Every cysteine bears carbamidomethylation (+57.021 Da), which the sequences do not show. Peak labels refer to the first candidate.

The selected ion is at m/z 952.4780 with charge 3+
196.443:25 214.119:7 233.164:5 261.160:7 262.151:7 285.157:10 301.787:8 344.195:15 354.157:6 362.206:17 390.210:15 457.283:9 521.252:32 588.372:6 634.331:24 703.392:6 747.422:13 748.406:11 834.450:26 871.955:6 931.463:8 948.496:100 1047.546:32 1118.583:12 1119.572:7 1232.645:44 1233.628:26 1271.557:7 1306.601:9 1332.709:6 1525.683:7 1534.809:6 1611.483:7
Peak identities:
- 262.151: y(2) +SR
- 390.210: y(3) +Q
- 521.252: y(4) +M
- 634.331: y(5) +L
- 747.422: y(6) +L
- 834.450: y(7) +S
- 948.496: y(8) +N
- 1047.546: y(9) +V
- 1118.583: y(10) +A
- 1232.645: y(11) +N
- 261.160: b(2) +LF
- 362.206: b(3) +T
- 588.372: b(5) +LL
- 703.392: b(6) +D
- 1306.601: b(12)
- 931.463: y(8)-NH3
- 344.195: b(3)-H2O
- 457.283: b(4)-H2O
- 233.164: a(2)
- 214.119: int VN
- 285.157: int AVN
Proposed sequence: LFTLLDGTDNSEFAVNAVNSLLMQSR
Assignment confidence: high, 99%
Alternative assignments: none in contention
Molecular formula: C124H199N33O42S
Calculated mass: 2854.4171 Da
Matched intensity: 77%
Bond coverage: 15 of 25
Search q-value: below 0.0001
Source protein: DEAD/DEAH box helicase (SMACR_01134, A0A8S8ZM46)
Position in protein: 1362-1387
Precursor neutral mass: 2854.412 Da
Stretches of unproven order: L1-F2, G7-E12, F13-V15, S25-R26

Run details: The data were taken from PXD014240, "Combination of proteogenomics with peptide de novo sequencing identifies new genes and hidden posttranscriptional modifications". Species sampled: Sordaria macrospora. Experimental condition: strain: R19027 (wild type); genotype: wild type; genome: PRJNA391581; material: mycelium; time: 7 days; medium: BMM liquid medium; method: trypsin digestion, pH 8. Digestion enzyme: trypsin.